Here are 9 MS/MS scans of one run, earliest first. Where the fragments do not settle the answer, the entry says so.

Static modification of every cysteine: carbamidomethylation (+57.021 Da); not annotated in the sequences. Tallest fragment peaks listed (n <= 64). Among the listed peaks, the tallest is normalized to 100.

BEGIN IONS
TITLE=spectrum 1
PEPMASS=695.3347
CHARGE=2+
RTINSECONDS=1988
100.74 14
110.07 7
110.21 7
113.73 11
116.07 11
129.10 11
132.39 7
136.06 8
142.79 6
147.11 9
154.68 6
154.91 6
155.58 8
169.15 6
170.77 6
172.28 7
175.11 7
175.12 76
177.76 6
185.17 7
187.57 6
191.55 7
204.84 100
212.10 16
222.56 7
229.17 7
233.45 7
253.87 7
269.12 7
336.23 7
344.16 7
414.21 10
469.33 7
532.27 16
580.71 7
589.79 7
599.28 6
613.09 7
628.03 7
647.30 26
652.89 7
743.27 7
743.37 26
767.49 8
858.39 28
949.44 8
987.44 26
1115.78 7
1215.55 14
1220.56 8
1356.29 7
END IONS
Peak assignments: no ion series assigned
First choice: none found

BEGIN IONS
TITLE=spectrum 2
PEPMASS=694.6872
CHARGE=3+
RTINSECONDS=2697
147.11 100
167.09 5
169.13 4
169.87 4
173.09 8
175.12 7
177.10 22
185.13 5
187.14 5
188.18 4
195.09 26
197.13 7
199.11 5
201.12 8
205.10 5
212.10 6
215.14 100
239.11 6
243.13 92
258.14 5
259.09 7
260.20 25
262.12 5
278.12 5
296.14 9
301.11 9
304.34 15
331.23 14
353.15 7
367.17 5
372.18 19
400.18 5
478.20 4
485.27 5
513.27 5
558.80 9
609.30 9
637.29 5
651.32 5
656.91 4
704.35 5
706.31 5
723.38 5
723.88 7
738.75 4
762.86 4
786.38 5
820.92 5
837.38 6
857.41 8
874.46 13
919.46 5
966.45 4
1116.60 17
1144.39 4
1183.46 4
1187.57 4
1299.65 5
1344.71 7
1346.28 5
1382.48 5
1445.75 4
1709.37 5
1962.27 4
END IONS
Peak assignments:
mz,ion
147.11,y1 +K
260.20,y2 +I
331.23,y3 +A
1116.60,y11
558.80,y11++
1344.71,y13 +ID
1445.75,y14 +T
723.38,y14++
243.13,b2 +LE
372.18,b3 +E
637.29,b6 +AGH
966.45,b9 +TID
215.14,a2
609.30,a6
167.09,internal-GH-CO
185.13,internal-AI
195.09,internal-GH
239.11,internal-HT
259.09,internal-EE
278.12,internal-GHT-H2O
296.14,internal-GHT
367.17,internal-AGHT
723.88,y14++ M+1
First choice: LEEAGHTIDGGTRGEVEAIK
Conf.: high, 90%
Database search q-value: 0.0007
Residues whose order the peaks leave open: L1-E2, A4-H6, I8-D9, G10-E17

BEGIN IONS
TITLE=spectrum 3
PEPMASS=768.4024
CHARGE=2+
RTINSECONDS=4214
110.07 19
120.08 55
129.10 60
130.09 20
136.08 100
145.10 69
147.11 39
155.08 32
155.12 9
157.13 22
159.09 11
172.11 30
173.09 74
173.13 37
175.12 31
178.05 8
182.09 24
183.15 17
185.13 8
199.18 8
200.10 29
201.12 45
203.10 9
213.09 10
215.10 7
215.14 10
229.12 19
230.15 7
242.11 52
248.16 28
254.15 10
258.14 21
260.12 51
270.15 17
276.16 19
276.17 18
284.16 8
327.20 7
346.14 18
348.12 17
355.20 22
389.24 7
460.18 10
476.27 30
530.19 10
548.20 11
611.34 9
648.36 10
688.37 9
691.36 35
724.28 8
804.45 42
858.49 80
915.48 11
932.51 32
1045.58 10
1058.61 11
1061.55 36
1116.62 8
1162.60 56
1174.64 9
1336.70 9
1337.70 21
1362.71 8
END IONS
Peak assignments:
mz,ion
147.11,y1 +K
276.16,y2 +E
389.24,y3 +L
476.27,y4 +S
691.36,y6 +SQ
804.45,y7 +L
932.51,y8 +Q
1061.55,y9 +E
1162.60,y10 +T
1362.71,y12 +SL
173.09,b2 +TA
260.12,b3 +S
129.10,y1-H2O
130.09,y1-NH3
258.14,y2-H2O
915.48,y8-NH3
155.08,b2-H2O
242.11,b3-H2O
355.20,b4-H2O
145.10,a2
173.13,internal-SL-CO
201.12,internal-SL
215.14,internal-LT
First choice: TASLTEQLSQSLEK as its M+1 isotope
Conf.: very high, 99%
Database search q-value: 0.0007
Residues whose order the peaks leave open: T1-A2, S9-Q10

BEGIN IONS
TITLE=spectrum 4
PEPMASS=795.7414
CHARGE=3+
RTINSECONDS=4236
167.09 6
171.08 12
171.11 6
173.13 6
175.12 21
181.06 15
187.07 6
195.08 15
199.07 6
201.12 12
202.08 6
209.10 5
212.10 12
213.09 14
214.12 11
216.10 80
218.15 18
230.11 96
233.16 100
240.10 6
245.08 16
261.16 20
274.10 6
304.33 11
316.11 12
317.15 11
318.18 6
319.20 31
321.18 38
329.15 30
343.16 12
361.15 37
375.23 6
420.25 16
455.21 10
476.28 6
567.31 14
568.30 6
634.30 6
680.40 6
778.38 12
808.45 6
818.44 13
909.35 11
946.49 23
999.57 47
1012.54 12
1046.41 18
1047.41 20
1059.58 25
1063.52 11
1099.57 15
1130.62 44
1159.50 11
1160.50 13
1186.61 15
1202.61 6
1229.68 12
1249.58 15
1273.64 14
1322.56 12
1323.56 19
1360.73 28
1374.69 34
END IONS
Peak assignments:
mz,ion
218.15,y2 +AK
319.20,y3 +T
999.57,y9
214.12,b2 +VN
329.15,b3 +D
778.38,b7
1063.52,b10 +LGD
1249.58,b12 +EG
201.12,y2-NH3
First choice: VNDLAHQLGDEGHPDIELITAK
Conf.: high, 90%
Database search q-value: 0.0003
Residues whose order the peaks leave open: V1-N2, L4-Q7, L8-D10, E11-G12, P14-I19, A21-K22

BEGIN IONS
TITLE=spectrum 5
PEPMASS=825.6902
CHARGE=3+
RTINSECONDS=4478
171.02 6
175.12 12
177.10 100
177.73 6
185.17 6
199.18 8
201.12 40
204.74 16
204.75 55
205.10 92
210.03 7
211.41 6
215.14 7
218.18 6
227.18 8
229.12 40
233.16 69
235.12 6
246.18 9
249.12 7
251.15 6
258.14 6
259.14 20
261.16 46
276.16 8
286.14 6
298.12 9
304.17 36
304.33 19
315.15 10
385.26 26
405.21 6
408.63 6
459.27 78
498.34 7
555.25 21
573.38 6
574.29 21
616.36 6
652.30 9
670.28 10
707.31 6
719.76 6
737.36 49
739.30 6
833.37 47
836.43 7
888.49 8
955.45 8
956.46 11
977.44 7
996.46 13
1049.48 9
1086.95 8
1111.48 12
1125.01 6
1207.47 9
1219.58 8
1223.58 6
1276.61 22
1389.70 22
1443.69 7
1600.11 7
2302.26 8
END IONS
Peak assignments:
mz,ion
175.12,y1 +R
459.27,y4 +LNG
574.29,y5 +D
737.36,y6 +Y
836.43,y7 +V
996.46,y8 +C
1111.48,y9 +D
833.37,y14++
205.10,b2 +GF
304.17,b3 +V
177.10,a2
201.12,internal-VE-CO
229.12,internal-VE
555.25,internal-PRDAD
670.28,internal-PRDADD
First choice: GFVEFDDPRDADDCVYDLNGR
Conf.: very high, 99%
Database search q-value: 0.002
Residues whose order the peaks leave open: G1-F2, E4-D7, P8-D12, L18-G20

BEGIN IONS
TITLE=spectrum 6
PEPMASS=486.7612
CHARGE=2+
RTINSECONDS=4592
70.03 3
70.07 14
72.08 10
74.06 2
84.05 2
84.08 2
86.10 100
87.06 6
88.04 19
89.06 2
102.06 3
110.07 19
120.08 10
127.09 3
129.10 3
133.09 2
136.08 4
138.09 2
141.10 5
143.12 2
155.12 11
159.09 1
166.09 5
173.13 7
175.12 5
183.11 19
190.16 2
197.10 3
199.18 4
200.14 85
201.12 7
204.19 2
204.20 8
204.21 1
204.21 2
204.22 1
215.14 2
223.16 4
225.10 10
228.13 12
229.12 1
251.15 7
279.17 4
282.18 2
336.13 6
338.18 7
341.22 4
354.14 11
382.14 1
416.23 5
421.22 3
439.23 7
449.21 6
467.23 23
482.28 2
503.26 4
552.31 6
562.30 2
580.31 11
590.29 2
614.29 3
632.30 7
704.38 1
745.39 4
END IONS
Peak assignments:
mz,ion
166.09,y1 +F
279.17,y2 +I
416.23,y3 +H
503.26,y4 +S
632.30,y5 +E
745.39,y6 +L
228.13,b2 +NL
341.22,b3 +L
614.29,y5-H2O
87.06,a1
200.14,a2
197.10,internal-SH-CO
223.16,internal-HI-CO
225.10,internal-SH
251.15,internal-HI
336.13,internal-ESH-H2O
338.18,internal-SHI
354.14,internal-ESH
467.23,internal-LESH
84.05,immonium E-H2O
86.10,immonium L/I
102.06,immonium E
110.07,immonium H
120.08,immonium F
First choice: NLLESHIF
Conf.: high, 85%
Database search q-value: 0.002
Residues whose order the peaks leave open: N1-L2

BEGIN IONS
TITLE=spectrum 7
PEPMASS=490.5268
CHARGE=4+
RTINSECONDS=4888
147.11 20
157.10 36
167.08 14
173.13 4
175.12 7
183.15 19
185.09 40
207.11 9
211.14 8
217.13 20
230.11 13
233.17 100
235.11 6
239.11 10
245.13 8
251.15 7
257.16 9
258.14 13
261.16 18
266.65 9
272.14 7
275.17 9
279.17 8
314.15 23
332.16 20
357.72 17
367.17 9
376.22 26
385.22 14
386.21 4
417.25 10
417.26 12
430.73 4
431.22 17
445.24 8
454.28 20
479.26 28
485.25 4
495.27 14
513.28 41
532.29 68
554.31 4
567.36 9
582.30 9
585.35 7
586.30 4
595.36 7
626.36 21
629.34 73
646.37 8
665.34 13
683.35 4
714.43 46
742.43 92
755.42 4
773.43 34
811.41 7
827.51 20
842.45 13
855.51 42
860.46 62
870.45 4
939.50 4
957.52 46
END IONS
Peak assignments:
mz,ion
147.11,y1 +K
275.17,y2 +Q
376.22,y3 +T
513.28,y4 +H
626.36,y5 +I
773.43,y6 +F
860.46,y7 +S
430.73,y7++
957.52,y8 +P
479.26,y8++
261.16,b2 +FI
417.26,b3 +R
532.29,b4 +D
266.65,b4++
629.34,b5 +P
742.43,b6 +I
855.51,b7 +L
257.16,y2-H2O
258.14,y2-NH3
495.27,y4-H2O
755.42,y6-H2O
842.45,y7-H2O
939.50,y8-H2O
233.17,a2
714.43,a6
827.51,a7
157.10,internal-PS-CO
167.08,internal-PS-H2O
183.15,internal-PI-CO
185.09,internal-PS
207.11,internal-SF-CO
211.14,internal-PI
217.13,internal-FP-CO
230.11,internal-TQ
235.11,internal-SF
239.11,internal-HT
245.13,internal-FP
251.15,internal-IH
272.14,internal-RD
314.15,internal-FPS-H2O
332.16,internal-FPS
367.17,internal-HTQ
385.22,internal-IRD
445.24,internal-LFPS
485.25,internal-SFIH
582.30,internal-PSFIH
683.35,internal-PSFIHT
First choice: FIRDPILFPSFIHTQK
Conf.: very high, 99%
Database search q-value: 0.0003
Residues whose order the peaks leave open: F1-I2

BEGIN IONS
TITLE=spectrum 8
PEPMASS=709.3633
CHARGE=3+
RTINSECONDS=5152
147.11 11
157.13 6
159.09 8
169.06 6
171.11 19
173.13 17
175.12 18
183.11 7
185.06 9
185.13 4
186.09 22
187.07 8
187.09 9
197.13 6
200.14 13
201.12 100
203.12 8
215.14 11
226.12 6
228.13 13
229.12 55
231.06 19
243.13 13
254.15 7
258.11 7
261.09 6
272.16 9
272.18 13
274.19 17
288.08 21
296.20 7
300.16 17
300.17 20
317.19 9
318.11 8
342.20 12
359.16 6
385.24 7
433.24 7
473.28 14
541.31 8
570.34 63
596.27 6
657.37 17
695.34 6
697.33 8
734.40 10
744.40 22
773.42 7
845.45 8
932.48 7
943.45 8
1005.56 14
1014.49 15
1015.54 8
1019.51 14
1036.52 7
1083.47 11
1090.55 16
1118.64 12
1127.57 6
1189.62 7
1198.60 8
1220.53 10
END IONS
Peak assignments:
mz,ion
147.11,y1 +K
541.31,y5
943.45,y9
1014.49,y10 +A
1127.57,y11 +I
1198.60,y12 +A
231.06,b2 +DD
288.08,b3 +G
596.27,b6-H2O
First choice: DDGVNIITVAIAGETDHGSLK as its M+1 isotope
Conf.: high, 90%
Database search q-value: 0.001
Residues whose order the peaks leave open: V4-V9, G13-D16, H17-L20

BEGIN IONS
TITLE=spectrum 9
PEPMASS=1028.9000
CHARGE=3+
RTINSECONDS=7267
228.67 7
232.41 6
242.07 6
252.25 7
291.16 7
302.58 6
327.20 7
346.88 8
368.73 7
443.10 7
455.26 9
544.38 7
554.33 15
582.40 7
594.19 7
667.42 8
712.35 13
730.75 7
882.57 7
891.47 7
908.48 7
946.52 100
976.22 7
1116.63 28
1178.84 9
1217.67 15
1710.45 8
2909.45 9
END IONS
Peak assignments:
mz,ion
946.52,y10
1116.63,y12 +GL
1217.67,y13 +T
327.20,b3 +VVQ
455.26,b4 +Q
554.33,b5 +V
667.42,b6 +L
First choice: VVQQVLDELGLTLTDELTGLPTTSGTVGVK as its M+1 isotope
Conf.: low, 60%

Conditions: Proteolysis was carried out with trypsin. Mass spectrometer: Q Exactive.